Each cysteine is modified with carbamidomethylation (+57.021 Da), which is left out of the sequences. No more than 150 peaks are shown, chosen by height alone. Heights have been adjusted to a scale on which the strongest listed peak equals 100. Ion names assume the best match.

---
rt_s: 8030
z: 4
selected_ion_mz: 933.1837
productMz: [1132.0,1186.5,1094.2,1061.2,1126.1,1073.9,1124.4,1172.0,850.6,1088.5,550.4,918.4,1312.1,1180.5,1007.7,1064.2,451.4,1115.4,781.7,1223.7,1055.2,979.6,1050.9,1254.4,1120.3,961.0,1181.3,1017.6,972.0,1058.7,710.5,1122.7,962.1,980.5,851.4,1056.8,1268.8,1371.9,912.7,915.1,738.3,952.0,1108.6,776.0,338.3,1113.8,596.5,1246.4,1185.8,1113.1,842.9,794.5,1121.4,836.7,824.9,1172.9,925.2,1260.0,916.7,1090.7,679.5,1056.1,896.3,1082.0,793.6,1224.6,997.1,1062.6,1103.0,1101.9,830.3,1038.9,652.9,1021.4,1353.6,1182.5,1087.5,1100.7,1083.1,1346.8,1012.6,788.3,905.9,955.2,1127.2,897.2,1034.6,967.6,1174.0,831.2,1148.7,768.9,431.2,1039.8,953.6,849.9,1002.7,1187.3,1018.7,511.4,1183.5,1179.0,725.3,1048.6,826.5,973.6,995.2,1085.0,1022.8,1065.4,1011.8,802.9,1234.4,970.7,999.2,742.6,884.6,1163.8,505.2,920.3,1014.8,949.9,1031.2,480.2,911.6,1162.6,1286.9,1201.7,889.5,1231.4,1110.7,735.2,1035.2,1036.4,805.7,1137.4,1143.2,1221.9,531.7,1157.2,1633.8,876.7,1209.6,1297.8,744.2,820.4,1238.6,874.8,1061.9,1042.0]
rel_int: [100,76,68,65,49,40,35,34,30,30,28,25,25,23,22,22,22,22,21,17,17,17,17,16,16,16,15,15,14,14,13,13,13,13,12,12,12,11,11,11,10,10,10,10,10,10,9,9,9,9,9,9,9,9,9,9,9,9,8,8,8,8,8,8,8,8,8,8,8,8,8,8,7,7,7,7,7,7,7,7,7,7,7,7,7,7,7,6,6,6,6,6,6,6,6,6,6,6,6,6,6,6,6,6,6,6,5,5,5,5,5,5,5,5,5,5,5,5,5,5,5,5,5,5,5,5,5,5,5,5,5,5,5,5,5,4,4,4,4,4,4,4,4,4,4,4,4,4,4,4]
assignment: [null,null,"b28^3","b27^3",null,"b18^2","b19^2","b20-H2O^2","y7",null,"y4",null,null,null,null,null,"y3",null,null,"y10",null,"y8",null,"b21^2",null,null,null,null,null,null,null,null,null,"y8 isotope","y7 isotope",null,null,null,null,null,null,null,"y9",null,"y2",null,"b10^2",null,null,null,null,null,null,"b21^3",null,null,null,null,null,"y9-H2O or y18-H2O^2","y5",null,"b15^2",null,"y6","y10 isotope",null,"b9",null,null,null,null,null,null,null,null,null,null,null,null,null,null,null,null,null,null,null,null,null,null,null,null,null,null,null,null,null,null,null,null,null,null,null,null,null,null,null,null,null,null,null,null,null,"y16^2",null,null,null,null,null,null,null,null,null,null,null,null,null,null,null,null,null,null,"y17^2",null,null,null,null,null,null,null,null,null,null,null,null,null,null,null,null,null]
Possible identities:
- TEHNHDSQLEINNEEELLTLFDEEGNEVLYR: 99%
Mods: none
Calculated monoisotopic mass: 3728.7078 Da
Bonds covered: 15 of 30
Protein match: UPF0473 protein NWMN_1516 (NWMN_1516, A6QHF6)
Residues: 2-32
Protein's organism: Staphylococcus aureus
Measured neutral mass: 3728.706 Da

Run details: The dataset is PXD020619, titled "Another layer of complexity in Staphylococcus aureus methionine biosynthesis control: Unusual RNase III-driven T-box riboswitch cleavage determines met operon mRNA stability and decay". Sample origin: Staphylococcus aureus subsp. aureus str. Newman. The sample: strain: Newman; material: cells; medium: chemically defined medium without methionine; treatment: methionine addition after methionine deprivation; dose: 10 mM methionine; time: 240 min after methionine addition; method: Orbitrap Elite, label-free. Protein digestion was performed with trypsin. Fragmentation | CID. MS2 resolution: low (0.5 m/z tolerance).